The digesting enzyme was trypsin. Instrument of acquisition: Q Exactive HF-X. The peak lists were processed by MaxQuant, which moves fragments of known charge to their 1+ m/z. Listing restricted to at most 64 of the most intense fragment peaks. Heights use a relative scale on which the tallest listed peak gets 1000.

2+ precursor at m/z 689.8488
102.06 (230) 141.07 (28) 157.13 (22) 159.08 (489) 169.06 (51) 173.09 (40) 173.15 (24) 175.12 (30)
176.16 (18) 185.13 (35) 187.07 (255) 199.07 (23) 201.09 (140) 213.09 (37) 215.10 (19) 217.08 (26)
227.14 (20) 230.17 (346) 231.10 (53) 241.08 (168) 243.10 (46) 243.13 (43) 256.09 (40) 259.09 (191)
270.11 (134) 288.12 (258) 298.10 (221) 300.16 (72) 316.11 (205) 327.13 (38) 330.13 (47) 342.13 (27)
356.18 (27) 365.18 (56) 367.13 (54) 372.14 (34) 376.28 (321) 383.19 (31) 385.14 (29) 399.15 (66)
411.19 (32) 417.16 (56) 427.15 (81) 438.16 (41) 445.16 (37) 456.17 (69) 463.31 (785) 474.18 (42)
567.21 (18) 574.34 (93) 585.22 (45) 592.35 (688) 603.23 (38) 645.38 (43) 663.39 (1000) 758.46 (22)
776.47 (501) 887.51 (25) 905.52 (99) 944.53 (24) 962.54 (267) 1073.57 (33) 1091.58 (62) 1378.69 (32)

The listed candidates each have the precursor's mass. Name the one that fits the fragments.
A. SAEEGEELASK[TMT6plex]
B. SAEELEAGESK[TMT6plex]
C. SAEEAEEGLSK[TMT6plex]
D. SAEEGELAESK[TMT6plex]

Choice D, SAEEGELAESK[TMT6plex].

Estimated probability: 99%
Peak annotations:
102.06 → imm. E
141.07 → b2-18
157.13 → internal-LA-28
159.08 → b2
169.06 → internal-EG-18
173.09 → internal-AE-28
185.13 → internal-LA
187.07 → internal-EG
199.07 → internal-ES-18
201.09 → internal-AE
217.08 → internal-ES
230.17 → whole tag
231.10 → internal-EE-28
241.08 → internal-EE-18
243.13 → internal-EL
259.09 → internal-EE
270.11 → b3-18
288.12 → b3
298.10 → internal-EEG-18
300.16 → internal-GEL
316.11 → internal-EEG
330.13 → internal-AEE
376.28 → y1
399.15 → b4-18
417.16 → b4
445.16 → internal-EEGE
456.17 → b5-18
463.31 → y2
474.18 → b5
574.34 → y3-18
585.22 → b6-18
592.35 → y3
603.23 → b6
645.38 → y4-18
663.39 → y4
758.46 → y5-18
776.47 → y5
887.51 → y6-18
905.52 → y6
944.53 → y7-18
962.54 → y7
1073.57 → y8-18
1091.58 → y8
1378.69 → p